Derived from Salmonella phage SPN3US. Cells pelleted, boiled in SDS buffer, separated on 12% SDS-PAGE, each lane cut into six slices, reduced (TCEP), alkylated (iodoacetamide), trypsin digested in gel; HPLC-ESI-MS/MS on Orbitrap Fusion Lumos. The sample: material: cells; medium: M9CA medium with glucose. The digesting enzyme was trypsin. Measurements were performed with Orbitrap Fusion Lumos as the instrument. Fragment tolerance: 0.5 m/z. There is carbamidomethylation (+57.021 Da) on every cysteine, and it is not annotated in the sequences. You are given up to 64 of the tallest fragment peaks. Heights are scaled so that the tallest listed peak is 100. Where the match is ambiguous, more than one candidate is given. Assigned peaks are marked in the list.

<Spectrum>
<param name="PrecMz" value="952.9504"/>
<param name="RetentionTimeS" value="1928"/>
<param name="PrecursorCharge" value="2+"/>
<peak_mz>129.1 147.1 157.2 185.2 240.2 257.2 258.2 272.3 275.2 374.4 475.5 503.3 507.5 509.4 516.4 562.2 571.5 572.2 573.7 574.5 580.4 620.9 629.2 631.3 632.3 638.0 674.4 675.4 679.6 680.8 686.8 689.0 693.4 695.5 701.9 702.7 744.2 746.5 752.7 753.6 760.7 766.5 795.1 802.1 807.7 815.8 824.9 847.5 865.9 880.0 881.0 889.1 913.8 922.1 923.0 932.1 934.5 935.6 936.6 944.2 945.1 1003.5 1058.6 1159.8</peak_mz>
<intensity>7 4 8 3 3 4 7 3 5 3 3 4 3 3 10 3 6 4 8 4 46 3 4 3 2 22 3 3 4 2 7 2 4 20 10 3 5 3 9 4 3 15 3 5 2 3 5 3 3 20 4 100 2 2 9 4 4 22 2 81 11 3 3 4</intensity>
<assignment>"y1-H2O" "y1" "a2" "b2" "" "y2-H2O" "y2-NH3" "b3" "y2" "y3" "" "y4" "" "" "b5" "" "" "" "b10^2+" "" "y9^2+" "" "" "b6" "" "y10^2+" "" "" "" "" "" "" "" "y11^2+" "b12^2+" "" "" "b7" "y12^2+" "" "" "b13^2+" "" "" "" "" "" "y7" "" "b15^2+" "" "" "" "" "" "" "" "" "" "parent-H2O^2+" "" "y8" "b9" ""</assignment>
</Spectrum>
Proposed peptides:
1) AISEDDDRRSQEEVQK (confident)
Modified residues: none
Molecular formula: C75H125N25O33
Calculated monoisotopic mass: 1903.8872 Da
Error: -0.5 ppm
Matched intensity: 54%
Order taken from the database: A1-I2, Q11-E12